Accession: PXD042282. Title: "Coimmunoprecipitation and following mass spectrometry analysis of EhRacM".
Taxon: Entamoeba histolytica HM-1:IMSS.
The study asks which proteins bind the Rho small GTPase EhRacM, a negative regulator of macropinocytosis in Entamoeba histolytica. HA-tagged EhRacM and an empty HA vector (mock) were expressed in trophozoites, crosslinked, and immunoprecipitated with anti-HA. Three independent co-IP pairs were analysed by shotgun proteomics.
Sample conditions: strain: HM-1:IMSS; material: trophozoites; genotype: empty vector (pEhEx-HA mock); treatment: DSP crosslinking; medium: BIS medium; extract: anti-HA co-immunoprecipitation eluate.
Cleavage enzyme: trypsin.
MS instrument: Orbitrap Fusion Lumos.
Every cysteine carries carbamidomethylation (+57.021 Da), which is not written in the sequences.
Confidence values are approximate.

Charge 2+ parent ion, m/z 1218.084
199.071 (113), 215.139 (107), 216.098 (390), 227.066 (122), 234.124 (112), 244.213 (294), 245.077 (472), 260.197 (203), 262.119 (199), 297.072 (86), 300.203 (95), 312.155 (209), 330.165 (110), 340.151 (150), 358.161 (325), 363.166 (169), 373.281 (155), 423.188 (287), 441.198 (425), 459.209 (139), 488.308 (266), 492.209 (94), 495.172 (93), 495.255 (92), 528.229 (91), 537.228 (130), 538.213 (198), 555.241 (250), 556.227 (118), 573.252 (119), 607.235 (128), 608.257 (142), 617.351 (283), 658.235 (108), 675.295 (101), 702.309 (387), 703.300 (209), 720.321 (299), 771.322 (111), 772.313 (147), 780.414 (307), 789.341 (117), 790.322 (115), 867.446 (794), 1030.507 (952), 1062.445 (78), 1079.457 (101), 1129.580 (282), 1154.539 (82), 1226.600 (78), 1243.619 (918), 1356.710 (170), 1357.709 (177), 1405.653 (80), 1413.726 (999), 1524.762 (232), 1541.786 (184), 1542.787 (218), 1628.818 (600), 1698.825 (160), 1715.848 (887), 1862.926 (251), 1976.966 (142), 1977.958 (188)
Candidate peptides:
- EDITNFSSQGINVYSYEDLIK, 99%
Mods: none
Monoisotopic mass: 2434.1540 Da
Backbone bonds with an ion: 18 of 20
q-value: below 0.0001
From protein: Acyl-coA synthetase, putative (EHI_131880, C4M5D7)
Protein positions: 152-172
Species: Entamoeba histolytica
Precursor neutral mass: 2434.153 Da
Residues the ladder does not order: E1-D2, I20-K21
Fragment assignments:
m/z 215.139: int(IT)
m/z 216.098: int(TN)
m/z 227.066: b2-H2O
m/z 234.124: int(NF-CO)
m/z 245.077: b2
m/z 260.197: y2
m/z 262.119: int(NF)
m/z 330.165: a3
m/z 340.151: b3-H2O
m/z 358.161: b3
m/z 363.166: int(TNF)
m/z 373.281: y3
m/z 441.198: b4-H2O
m/z 459.209: b4
m/z 488.308: y4
m/z 495.172: int(SYED)
m/z 555.241: b5-H2O
m/z 556.227: b5-NH3
m/z 573.252: b5
m/z 617.351: y5
m/z 702.309: b6-H2O
m/z 703.300: b6-NH3
m/z 720.321: b6
m/z 780.414: y6
m/z 789.341: b7-H2O
m/z 790.322: b7-NH3
m/z 867.446: y7
m/z 1030.507: y8
m/z 1062.445: b10-NH3
m/z 1079.457: b10
m/z 1129.580: y9
m/z 1226.600: y10-NH3
m/z 1243.619: y10
m/z 1356.710: y11
m/z 1357.709: y11 iso1
m/z 1405.653: b13
m/z 1413.726: y12
m/z 1524.762: y13-NH3
m/z 1541.786: y13
m/z 1542.787: y13 iso1
m/z 1628.818: y14
m/z 1698.825: y15-NH3
m/z 1715.848: y15
m/z 1862.926: y16
m/z 1976.966: y17
m/z 1977.958: y17 iso1